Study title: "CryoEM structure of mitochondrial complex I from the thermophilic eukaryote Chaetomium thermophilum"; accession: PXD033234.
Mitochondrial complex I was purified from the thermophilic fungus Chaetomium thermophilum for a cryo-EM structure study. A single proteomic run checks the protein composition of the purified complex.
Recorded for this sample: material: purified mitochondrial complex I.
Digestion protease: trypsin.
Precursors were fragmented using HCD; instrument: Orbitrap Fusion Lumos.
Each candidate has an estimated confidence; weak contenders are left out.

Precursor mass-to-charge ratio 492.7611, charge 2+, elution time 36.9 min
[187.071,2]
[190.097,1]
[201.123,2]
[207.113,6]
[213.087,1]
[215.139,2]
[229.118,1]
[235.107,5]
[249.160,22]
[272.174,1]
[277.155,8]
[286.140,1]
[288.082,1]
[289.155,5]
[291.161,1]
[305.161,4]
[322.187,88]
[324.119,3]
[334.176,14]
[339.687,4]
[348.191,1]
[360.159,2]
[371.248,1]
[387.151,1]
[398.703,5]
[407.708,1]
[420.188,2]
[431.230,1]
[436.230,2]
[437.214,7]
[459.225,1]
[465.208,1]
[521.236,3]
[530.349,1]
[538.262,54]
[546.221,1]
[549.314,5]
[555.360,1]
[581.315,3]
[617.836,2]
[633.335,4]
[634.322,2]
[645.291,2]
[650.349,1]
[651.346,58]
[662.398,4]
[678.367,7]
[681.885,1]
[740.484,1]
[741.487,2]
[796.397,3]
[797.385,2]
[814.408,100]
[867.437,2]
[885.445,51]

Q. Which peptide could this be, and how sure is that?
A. VAYLTDFR
Posterior probability: 99%

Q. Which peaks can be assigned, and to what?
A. int AY-CO = 207.11, int LT = 215.14, int AY = 235.11, int YL-CO = 249.16, int YL = 277.16, y2-NH3 = 305.16, y2 = 322.19, b3 = 334.18, int AYL = 348.19, y6-H2O 2+ = 398.70, y6 2+ = 407.71, y3-NH3 = 420.19, y3 = 437.21, y4-NH3 = 521.24, y4 = 538.26, y5-H2O = 633.34, y5-NH3 = 634.32, y5 = 651.35, y6-H2O = 796.40, y6-NH3 = 797.39, y6 = 814.41, y7-H2O = 867.44, y7 = 885.45

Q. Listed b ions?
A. b3.

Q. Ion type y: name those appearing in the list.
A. y2, y3, y4, y5, y6 and y7.

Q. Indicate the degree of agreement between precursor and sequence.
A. The error is 0.0 ppm, given a calculated m/z of 492.7611.